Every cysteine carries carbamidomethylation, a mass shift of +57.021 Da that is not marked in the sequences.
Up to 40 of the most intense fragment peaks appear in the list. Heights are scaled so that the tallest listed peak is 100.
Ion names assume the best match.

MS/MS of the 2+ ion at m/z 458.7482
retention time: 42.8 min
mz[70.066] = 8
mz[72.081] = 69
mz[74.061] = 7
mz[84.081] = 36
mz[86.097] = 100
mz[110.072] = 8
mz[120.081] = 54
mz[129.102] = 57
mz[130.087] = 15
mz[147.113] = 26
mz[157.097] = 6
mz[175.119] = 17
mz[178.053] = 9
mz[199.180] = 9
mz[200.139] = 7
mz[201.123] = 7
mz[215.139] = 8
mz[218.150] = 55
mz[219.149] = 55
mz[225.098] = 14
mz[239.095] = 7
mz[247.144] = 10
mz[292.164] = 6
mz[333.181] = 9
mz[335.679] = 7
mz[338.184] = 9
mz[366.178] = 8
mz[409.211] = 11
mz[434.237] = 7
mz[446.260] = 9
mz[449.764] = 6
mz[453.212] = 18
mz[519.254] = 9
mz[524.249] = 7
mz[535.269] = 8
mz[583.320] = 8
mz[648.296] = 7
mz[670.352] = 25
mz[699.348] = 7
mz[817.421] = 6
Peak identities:
ion	m/z
immonium V	72.081
immonium K-17	84.081
immonium L/I	86.097
immonium H	110.072
immonium F	120.081
y1-18	129.102
y1-17	130.087
y1	147.113
y2-18	200.139
y2-17	201.123
y2	218.150
a2	219.149
internal SH	225.098
b2	247.144
y5^2+	292.164
y6^2+	335.679
internal SHI	338.184
internal HID	366.178
y7^2+	409.211
y4	446.260
internal SHID	453.212
y5	583.320
y6	670.352
b6	699.348
y7	817.421
Candidate: VFSHIDAK
Assignment confidence: 99%
Modified residues: none | Explained intensity: 83% | Observed mass: 915.482 Da | Residues whose order the peaks leave open: I5-D6

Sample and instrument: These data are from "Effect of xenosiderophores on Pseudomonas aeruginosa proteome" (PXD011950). The sample under study is from Pseudomonas aeruginosa PAO1. Conditions of this sample: strain: PAO1; material: cell lysate; medium: iron-starvation medium. Enzymatic digestion was performed using trypsin. Instrument of acquisition: Q Exactive.